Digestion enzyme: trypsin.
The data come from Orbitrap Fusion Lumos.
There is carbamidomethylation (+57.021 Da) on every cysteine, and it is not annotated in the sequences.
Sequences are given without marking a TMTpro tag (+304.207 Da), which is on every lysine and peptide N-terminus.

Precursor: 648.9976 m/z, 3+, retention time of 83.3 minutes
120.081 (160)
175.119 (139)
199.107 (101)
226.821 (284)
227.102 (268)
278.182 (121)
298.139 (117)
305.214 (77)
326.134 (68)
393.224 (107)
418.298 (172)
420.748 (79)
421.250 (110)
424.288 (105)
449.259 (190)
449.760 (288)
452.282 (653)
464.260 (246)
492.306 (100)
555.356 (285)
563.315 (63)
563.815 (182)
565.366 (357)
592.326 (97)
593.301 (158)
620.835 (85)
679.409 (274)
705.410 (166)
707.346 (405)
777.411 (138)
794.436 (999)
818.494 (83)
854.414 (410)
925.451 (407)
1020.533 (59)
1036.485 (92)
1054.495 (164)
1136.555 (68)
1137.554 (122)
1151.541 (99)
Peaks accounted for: 120.081 immonium F, 175.119 y1+, 199.107 int(PQ[Deamidated]-CO), 227.102 int(PQ[Deamidated]), 298.139 int(PQ[Deamidated]A), 305.214 intact tag, 393.224 y3+, 424.288 a1+, 452.282 b1+, 464.260 y4+, 565.366 b2+, 593.301 y5+, 679.409 b3+, 707.346 y6+, 777.411 b4-NH3+, 794.436 b4+, 854.414 y7+, 925.451 y8+, 1020.533 b6+, 1036.485 y9-H2O+, 1054.495 y9+, 1151.541 y10+
Candidates:
- FLNDPQ[Deamidated]AFNEAFAR [99%]
Molecular formula: C83[13C]7H130N20[15N]2O26 | Explained intensity: 68% | Backbone bonds with an ion: 12 of 13 | Precursor neutral mass: 1943.971 Da